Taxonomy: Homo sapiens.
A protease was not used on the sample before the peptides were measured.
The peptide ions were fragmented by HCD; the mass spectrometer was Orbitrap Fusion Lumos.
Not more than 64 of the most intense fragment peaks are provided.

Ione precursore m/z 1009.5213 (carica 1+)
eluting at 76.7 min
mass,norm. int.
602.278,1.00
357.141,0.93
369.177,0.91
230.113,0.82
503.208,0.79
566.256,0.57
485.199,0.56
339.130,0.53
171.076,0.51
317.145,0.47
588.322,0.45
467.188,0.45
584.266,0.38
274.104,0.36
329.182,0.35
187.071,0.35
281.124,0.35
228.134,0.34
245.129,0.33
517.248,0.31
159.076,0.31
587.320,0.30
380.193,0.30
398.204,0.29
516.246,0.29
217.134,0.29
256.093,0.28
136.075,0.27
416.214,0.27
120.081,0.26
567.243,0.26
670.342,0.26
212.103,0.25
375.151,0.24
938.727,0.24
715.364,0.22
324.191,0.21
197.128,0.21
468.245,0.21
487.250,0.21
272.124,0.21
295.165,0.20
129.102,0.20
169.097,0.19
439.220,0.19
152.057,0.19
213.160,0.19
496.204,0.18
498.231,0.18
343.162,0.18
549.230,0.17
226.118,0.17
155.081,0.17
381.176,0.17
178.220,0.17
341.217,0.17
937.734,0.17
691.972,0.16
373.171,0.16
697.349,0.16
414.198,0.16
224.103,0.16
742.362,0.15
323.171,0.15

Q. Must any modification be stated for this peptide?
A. Modifications to report: none.

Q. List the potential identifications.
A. DASTQVLLY
Reliability: confident

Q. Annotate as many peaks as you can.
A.
b6: 602.278
b4-H2O: 357.141
b5: 503.208
b5-H2O: 485.199
internal-STQ: 317.145
b6-H2O: 584.266
b3: 274.104
internal-TQV: 329.182
b2: 187.071
a2: 159.076
Y immonium: 136.075
internal-STQV: 416.214
b4: 375.151
b7: 715.364
y2: 295.165
internal-QVL: 341.217
b7-H2O: 697.349

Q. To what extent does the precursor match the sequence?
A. Since the calculated m/z is 1009.5201, the error works out to +1.2 ppm.

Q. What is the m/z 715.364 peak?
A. The peak at m/z 715.364 comes from b7, that is, the first 7 residues (DASTQVL), charge 1+.

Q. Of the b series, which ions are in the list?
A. b2, b3, b4, b5, b6 and b7.

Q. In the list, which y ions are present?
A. y2.